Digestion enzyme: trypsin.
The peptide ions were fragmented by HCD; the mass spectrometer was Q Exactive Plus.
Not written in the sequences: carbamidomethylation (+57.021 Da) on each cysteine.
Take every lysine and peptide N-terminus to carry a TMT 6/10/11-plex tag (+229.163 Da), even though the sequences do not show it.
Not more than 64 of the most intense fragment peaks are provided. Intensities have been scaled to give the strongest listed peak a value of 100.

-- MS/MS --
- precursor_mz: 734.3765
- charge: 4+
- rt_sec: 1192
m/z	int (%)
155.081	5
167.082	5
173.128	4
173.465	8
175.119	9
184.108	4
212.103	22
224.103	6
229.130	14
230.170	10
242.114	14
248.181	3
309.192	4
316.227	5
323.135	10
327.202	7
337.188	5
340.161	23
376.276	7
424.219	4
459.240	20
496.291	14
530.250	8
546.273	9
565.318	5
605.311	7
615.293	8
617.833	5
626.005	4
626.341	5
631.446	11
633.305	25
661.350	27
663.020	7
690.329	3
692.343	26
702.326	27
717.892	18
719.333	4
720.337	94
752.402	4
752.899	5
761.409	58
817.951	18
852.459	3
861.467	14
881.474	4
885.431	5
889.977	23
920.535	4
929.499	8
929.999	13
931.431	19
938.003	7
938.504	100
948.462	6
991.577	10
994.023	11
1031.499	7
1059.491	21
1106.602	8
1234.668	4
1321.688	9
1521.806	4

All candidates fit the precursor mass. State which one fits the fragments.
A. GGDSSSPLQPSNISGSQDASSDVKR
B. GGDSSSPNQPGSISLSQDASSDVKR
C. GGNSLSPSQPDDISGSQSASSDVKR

Choose B, GGDSSSPNQPGSISLSQDASSDVKR. The b and y ion matches total 15 for A, 25 for B and 7 for C.

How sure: 99%
Annotated peaks:
int PG	155.081
y1	175.119
int PN-CO	184.108
int PN	212.103
int PGS-H2O	224.103
intact tag	230.170
int PGS	242.114
y3++	316.227
int PNQ	340.161
b3	459.240
y7++	496.291
b4	546.273
a5	605.311
b5-H2O	615.293
y9++	617.833
y16+++	626.005
y16+++ 13C	626.341
y3	631.446
b5	633.305
y10++	661.350
a6	692.343
b6-H2O	702.326
y11++	717.892
b6	720.337
y12-H2O++	752.402
y12-NH3++	752.899
y12++	761.409
y13++	817.951
y14-H2O++	852.459
y14++	861.467
y15++	889.977
y6	920.535
y16-H2O++	929.499
y16-NH3++	929.999
b8	931.431
y16++	938.504
y7	991.577
y17-NH3++	994.023
a9	1031.499
b9	1059.491
y8	1106.602
y9	1234.668
y10	1321.688
y12	1521.806